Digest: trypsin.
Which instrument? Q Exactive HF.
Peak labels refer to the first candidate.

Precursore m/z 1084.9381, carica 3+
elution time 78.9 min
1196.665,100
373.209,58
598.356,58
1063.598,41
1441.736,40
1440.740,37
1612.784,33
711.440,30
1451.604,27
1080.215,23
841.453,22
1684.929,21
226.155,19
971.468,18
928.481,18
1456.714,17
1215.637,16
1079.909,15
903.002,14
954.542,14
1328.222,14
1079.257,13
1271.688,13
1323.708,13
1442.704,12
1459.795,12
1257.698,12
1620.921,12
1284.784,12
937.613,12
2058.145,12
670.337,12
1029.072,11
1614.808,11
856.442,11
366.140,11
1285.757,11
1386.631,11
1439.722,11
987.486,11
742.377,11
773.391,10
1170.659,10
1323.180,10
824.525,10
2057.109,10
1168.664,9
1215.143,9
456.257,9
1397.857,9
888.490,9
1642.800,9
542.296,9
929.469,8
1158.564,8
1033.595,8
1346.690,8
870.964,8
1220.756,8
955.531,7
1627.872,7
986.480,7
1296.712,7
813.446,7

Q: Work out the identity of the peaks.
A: 1196.665: b11 | 373.209: y3 | 598.356: y5 | 1063.598: parent-CH4SO³⁺ | 711.440: y6 | 841.453: b8 | 1684.929: y15 | 226.155: int(PK) | 928.481: b17²⁺ | 1215.637: b22²⁺ M+1 | 954.542: b9 | 1328.222: b24²⁺ | 1079.257: parent-NH3³⁺ | 1271.688: b23²⁺ | 1620.921: y15-CH4SO | 1284.784: y11 | 937.613: y8 | 1029.072: y18²⁺ | 742.377: b7 | 824.525: y7 | 2057.109: y18 | 1168.664: a11 | 1215.143: b22²⁺ | 456.257: b4 | 1397.857: y12 | 542.296: b10²⁺ | 870.964: b16²⁺ | 1220.756: y11-CH4SO | 1627.872: y14 | 813.446: b15²⁺

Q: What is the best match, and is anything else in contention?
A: RVAEGTQVLELPFKGDDITM[Oxidation]VLILPKPEK 0.99

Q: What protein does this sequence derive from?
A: Antithrombin-III (SERPINC1, P01008), residues 294 to 322.

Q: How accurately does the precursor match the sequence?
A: Taking 1084.9353 as the calculated m/z, the error equals +2.6 ppm.